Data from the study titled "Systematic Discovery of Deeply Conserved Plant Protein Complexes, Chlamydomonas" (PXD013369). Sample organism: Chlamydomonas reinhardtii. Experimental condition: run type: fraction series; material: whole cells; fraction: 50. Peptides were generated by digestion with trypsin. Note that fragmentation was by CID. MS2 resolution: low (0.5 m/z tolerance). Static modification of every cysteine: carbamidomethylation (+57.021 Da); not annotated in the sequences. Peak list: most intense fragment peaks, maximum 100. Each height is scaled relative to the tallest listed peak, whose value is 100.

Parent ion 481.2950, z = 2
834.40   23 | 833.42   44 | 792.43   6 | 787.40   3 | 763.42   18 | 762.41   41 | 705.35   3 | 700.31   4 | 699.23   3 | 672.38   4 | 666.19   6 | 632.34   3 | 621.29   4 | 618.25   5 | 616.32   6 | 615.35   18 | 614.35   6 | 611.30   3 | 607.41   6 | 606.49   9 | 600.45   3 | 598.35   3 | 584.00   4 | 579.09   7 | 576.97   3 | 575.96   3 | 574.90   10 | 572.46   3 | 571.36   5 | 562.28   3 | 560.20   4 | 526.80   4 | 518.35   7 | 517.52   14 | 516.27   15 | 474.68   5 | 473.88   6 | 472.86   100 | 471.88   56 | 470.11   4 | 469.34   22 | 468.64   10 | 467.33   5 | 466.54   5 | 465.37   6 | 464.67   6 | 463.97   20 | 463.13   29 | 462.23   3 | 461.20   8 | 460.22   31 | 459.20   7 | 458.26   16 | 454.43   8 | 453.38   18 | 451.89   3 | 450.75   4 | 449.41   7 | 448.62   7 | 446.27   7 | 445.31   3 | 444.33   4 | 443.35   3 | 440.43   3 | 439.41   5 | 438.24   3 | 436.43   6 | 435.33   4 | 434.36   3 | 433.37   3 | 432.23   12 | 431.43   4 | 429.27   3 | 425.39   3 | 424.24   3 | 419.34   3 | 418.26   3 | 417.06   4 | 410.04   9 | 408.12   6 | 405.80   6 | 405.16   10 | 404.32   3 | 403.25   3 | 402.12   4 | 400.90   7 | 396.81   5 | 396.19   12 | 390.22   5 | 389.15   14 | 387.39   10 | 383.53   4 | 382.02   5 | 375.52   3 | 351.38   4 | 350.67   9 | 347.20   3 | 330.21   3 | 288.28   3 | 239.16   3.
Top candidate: KAFVEVLR, probability 99%
Theoretical neutral mass: 960.5757 Da
Bond coverage: 5 of 7
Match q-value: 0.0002
Taxon: Chlamydomonas reinhardtii
Observed mass: 960.575 Da
Identified fragments: 330.21 b3-NH3, 347.20 b3, 446.27 b4, 471.88 parent-H2O++, 516.27 y4, 598.35 y5-NH3, 615.35 y5, 616.32 y5 M+1, 762.41 y6, 763.42 y6 M+1, 787.40 b7, 833.42 y7, 834.40 y7 M+1